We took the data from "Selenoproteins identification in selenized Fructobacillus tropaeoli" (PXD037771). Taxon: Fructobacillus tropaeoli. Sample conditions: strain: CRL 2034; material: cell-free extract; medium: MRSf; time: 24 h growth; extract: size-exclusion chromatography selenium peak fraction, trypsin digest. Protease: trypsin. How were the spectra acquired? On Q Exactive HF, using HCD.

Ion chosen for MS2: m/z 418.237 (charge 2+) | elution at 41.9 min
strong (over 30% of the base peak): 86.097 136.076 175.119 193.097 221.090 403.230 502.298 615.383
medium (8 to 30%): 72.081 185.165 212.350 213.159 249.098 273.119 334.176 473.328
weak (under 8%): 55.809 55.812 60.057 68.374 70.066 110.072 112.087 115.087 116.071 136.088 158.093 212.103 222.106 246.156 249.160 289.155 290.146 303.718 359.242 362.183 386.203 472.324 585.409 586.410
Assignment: GYLVIDR [0.99]
PTMs: none
Formula: C38H62N10O11
Bonds covered: 5 of 6
From protein: Probable transcriptional regulatory protein FTRO_0012340 (FTRO_0012340, A0A3F3H6B3)
Organism: Fructobacillus tropaeoli
Measured neutral mass: 834.459 Da
Peak assignments:
y1: 175.119
y2: 290.146
y3: 403.230
y4: 502.298
y5: 615.383
b2: 221.090
b3: 334.176
y1-NH3: 158.093
y2-NH3: 273.119
y3-NH3: 386.203
a2: 193.097
internal LV-CO: 185.165
internal LV: 213.159
imm V: 72.081
imm L/I: 86.097
imm R-NH3: 112.087
imm Y: 136.076